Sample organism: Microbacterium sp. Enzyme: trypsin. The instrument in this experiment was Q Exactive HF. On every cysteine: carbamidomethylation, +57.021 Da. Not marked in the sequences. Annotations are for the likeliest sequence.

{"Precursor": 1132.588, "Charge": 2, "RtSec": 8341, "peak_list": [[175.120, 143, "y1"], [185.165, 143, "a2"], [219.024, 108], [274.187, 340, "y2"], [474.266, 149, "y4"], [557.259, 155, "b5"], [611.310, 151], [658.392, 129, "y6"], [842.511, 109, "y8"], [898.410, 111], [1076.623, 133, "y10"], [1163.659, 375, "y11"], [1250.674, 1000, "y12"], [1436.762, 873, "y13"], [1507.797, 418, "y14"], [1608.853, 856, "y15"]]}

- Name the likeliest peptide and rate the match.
  VLDNDVTAWSSSFLAALAEVR (0.99)

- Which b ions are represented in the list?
  b5.

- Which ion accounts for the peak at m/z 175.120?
  mz=175.120; ion=y1; description=the last residue (R), charge 1+

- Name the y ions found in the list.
  y1, y2, y4, y6, y8, y10, y11, y12, y13, y14 and y15.

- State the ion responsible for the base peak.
  The ion y12 gives the peak at m/z 1250.674; it corresponds to the last 12 residues (SSSFLAALAEVR), charge 1+.